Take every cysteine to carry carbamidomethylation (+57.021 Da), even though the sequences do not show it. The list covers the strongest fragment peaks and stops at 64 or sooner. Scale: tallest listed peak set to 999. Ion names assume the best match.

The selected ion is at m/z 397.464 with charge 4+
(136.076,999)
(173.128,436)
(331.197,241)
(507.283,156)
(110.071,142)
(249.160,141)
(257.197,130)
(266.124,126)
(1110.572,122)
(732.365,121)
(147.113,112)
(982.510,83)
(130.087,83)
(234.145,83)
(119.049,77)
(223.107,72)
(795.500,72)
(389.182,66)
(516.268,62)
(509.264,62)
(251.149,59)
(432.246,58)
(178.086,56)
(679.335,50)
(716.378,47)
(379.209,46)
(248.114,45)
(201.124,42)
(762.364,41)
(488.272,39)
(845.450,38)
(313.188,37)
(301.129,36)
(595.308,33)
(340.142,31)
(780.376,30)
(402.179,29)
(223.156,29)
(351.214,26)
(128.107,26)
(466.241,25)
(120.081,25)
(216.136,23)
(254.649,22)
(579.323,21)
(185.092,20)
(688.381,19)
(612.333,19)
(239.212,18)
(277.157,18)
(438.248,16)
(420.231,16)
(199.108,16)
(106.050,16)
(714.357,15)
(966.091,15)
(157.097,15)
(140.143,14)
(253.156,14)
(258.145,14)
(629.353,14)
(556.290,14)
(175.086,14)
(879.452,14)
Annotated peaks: 147.113 is y1 +K | 234.145 is y2 +S | 331.197 is y3 +P | 432.246 is y4 +T | 595.308 is y5 +Y | 732.365 is y6 +H | 845.450 is y7 +L | 982.510 is y8 +H | 1110.572 is y10 +GA | 612.333 is y11^2 +L | 277.157 is b2 +LY | 130.087 is y1-NH3 | 216.136 is y2-H2O | 313.188 is y3-H2O | 157.097 is y3-H2O^2 | 714.357 is y6-H2O | 249.160 is a2 | 173.128 is SL-CO internal | 185.092 is PS internal | 199.108 is TP internal | 201.124 is SL internal | 223.156 is HL-CO internal | 251.149 is HL internal | 258.145 is SLG internal | 266.124 is GAH internal | 301.129 is HY internal | 379.209 is LGAH internal | 402.179 is HYT internal | 110.071 is Imm-H | 136.076 is Imm-Y
Best candidate: LYSLGAHLHYTPSK (0.99)
Mods: none | Chemical formula: C74H111N19O20 | Theoretical neutral mass: 1585.8253 Da | Intensity explained: 70% | Cleavages seen: 11 of 13 | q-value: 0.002 | Organism: Acanthamoeba castellanii | Order not fixed by the main ion series: L1-Y2, G5-A6

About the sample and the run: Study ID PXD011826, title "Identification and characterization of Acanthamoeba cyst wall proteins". In terms of species, the sample is from Acanthamoeba castellanii str. Neff. Sample conditions: strain: Neff; material: purified mature cyst walls. Digestion of the proteins employed trypsin.